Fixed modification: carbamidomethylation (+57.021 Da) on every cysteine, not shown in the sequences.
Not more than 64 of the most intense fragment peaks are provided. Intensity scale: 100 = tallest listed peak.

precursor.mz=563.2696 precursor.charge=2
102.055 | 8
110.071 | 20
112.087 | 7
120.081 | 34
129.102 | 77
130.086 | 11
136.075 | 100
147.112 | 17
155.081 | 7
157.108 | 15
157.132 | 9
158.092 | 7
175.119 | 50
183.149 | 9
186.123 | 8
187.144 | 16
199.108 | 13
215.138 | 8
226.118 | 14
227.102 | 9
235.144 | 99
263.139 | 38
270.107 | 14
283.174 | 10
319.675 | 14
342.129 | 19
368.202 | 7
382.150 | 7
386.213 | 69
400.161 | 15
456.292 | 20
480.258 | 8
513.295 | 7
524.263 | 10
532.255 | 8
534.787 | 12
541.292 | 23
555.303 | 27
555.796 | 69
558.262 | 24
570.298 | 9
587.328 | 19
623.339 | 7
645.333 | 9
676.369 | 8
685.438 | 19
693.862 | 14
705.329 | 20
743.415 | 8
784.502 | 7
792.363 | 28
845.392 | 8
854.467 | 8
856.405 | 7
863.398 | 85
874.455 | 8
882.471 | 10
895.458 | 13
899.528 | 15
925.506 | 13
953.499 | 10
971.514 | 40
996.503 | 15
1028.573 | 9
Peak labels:
imm. R-NH3	112.087
imm. F	120.081
imm. Y	136.075
int. GP	155.081
y1-H2O+	157.108
y1-NH3+	158.092
y1+	175.119
a2+	235.144
b2+	263.139
int. DGP	270.107
y4-H2O+	368.202
y4+	386.213
y6+	558.262
y7+	705.329
y8+	792.363
y9-H2O+	845.392
y9+	863.398
Top candidate: YVASFGDGPGR, almost certain, 99%
Elemental formula: C50H72N14O16
Error: -0.4 ppm
Share of listed intensity explained: 46%
Bond coverage: 6 of 10
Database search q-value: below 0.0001

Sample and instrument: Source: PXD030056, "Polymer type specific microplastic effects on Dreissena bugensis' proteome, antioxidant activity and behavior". Origin (species): Dreissena rostriformis bugensis. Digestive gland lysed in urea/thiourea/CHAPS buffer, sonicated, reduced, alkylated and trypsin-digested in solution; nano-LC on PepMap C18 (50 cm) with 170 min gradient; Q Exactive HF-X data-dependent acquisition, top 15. Sample conditions: material: digestive gland. Proteins were cut into peptides with trypsin. Spectrometer: Q Exactive HF-X.